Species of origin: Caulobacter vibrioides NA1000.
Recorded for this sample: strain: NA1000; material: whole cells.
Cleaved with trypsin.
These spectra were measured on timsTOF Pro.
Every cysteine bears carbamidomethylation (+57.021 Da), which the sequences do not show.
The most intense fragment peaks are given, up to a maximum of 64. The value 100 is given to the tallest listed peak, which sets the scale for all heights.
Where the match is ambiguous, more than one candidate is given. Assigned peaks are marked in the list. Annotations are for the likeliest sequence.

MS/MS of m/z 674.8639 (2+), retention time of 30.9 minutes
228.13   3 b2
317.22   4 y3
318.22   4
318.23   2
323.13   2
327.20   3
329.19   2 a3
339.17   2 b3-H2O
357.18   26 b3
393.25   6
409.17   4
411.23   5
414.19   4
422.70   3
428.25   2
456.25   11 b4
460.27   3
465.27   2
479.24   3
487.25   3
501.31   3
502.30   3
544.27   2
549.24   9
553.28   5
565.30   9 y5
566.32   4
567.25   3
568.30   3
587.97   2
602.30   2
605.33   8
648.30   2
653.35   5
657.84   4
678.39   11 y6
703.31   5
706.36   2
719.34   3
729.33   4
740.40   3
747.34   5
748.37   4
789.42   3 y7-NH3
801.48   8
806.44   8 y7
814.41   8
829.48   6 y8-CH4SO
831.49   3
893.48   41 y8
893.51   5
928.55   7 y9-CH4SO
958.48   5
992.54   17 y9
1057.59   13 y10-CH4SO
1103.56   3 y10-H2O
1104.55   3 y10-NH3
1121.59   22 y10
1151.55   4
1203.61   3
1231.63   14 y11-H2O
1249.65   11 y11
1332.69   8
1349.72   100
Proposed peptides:
  VQEVSQITM[Oxidation]GLK [very high]
Calculated monoisotopic mass: 1347.7068 Da | Backbone bonds with an ion: 8 of 11 | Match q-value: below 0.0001 | Protein's organism: Caulobacter vibrioides | Measured neutral mass: 1347.713 Da | Order not shown by the fragments: T8-M9, G10-K12